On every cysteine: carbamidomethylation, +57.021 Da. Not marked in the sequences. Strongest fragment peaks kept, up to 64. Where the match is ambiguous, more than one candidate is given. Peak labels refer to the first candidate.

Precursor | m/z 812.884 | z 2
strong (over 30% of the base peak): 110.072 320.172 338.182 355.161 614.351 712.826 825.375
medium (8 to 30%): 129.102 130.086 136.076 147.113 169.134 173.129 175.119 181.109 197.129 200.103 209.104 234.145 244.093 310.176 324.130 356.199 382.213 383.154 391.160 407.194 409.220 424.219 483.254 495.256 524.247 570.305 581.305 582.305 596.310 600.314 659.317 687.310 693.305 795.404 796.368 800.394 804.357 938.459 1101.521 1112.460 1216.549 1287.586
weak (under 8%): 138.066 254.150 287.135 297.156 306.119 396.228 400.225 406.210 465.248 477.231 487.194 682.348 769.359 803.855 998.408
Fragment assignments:
mz,ion
147.113,y1 +K
310.176,y2 +Y
424.219,y3 +N
495.256,y4 +A
596.310,y5 +T
825.375,y8 +GGD
938.459,y9 +I
1101.521,y10 +Y
1216.549,y11 +D
1287.586,y12 +A
712.826,y13^2+ +H
338.182,b3 +SLH
409.220,b4 +A
524.247,b5 +D
687.310,b6 +Y
800.394,b7 +I
129.102,y1-H2O
130.086,y1-NH3
406.210,y3-H2O
407.194,y3-NH3
320.172,b3-H2O
173.129,a2
659.317,a6
181.109,int. HA-CO
209.104,int. HA
287.135,int. TAN
324.130,int. HAD
487.194,int. HADY
110.072,imm. H
136.076,imm. Y
Sequence: SLHADYIGGDTANYK
Reliability: confident, 99%
Modified residues: none | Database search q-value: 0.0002 | Termini: one end was not made by the enzyme

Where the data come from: Taxonomy: Saccharomyces cerevisiae. Experimental condition: material: affinity-purified protein complexes from cell lysate; medium: YPD rich medium; time: grown to OD600 1.0; extract: anti-FLAG or IgG bead affinity purification, on-bead trypsin digest. Digest: trypsin. Fragment spectra were generated by HCD and measured on Q Exactive HF.